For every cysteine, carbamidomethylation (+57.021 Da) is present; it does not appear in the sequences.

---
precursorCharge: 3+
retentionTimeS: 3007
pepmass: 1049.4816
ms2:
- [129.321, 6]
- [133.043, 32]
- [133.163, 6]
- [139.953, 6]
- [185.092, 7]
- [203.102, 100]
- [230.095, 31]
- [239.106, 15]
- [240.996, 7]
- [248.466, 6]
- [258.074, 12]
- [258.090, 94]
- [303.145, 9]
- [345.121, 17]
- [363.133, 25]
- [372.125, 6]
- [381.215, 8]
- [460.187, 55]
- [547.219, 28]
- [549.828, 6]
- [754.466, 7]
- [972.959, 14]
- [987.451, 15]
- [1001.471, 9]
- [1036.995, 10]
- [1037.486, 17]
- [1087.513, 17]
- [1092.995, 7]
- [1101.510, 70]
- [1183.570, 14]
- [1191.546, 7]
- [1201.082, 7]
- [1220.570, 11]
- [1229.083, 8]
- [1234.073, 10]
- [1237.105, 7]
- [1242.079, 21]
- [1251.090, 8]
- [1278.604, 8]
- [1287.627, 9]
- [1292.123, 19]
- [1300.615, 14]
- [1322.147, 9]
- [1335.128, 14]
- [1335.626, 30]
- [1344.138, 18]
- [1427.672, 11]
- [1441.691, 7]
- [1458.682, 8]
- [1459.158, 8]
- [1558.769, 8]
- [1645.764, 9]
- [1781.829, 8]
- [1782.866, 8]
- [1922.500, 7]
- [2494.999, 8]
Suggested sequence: YRPENTPEPVSTSVSHYGAEPTTVSPCPS
Confidence: 90%
Modified residues: only the fixed ones | Calculated monoisotopic mass: 3145.4299 Da | Bond coverage: 13 of 28 | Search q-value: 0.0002 | Taxon: Homo sapiens | Termini: one end was not made by the enzyme | Residues the ladder does not order: Y1-E8, P9-V10, S11-S13, V14-H16, P21-T23, P28-S29
Ion assignments: {"Imm-C(cam)": 133.043, "y(2)-H2O": 185.092, "y(2)": 203.102, "int. PC-CO": 230.095, "int. PC": 258.090, "b(2)-NH3": 303.145, "y(3)-H2O": 345.121, "y(3)": 363.133, "y(4)": 460.187, "y(5)": 547.219, "b(17)++": 972.959, "b(8)": 987.451, "b(18)++": 1001.471, "b(19)++": 1036.995, "b(20)-NH3++": 1092.995, "b(20)++": 1101.510, "b(10)": 1183.570, "b(22)-H2O++": 1191.546, "b(23)-H2O++": 1242.079, "b(23)++": 1251.090, "b(24)-NH3++": 1292.123, "b(24)++": 1300.615, "b(25)-H2O++": 1335.128, "b(25)-NH3++": 1335.626, "b(25)++": 1344.138, "b(13)": 1458.682, "b(16)": 1781.829}

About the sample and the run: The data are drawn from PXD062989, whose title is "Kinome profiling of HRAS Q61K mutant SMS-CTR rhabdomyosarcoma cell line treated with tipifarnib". In terms of species, the sample is from Homo sapiens. Sample details: strain: SMS-CTR; material: rhabdomyosarcoma cell line; genotype: HRAS Q61K mutant; extract: multiplexed kinase inhibitor bead enrichment. Cleavage enzyme: trypsin. MS instrument: Q Exactive HF | fragmentation: HCD.